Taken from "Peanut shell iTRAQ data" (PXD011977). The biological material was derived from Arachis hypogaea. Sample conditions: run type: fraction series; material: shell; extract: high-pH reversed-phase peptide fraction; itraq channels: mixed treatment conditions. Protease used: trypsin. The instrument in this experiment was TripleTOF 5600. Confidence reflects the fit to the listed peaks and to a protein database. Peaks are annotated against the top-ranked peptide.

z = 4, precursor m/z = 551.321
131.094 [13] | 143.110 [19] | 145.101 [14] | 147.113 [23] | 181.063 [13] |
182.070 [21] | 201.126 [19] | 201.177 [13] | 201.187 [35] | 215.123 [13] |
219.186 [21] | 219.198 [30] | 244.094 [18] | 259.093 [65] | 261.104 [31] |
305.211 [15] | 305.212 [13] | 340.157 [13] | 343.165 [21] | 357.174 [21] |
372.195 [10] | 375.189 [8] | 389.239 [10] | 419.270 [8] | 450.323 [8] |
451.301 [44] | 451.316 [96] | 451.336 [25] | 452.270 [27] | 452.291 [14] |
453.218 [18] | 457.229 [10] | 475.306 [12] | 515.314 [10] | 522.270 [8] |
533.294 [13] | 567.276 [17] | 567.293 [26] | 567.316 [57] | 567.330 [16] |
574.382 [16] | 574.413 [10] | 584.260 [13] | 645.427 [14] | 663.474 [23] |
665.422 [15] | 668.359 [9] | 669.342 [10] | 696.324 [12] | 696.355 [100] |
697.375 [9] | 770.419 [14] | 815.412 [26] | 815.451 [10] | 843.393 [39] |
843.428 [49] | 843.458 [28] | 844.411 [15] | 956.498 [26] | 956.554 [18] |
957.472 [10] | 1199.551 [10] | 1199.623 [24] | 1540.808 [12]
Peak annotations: 451.316: y(1)+ +K[+304.2054], 663.474: y(3)+ +LV, 452.291: b(1)+ +[+304.2054]-F, 567.316: b(2)+ +D, 696.355: b(3)+ +E, 843.428: b(4)+ +F, 956.498: b(5)+ +I, 668.359: a(3)+, 343.165: int. DLN, 305.212: intact tag
What it could be:
#1 [+304.2054]-FDEFIQDLNLLVK[+304.2054] (0.99)
Mods: an iTRAQ 8-plex tag on the N-terminus and an iTRAQ 8-plex tag on K13 | Chemical formula: C89[13C]14H164N22[15N]2O28 | Theoretical neutral mass: 2201.2557 Da | Cleavages seen: 7 of 12 | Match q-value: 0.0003 | Order not fixed by the main ion series: Q6-L10, L11-V12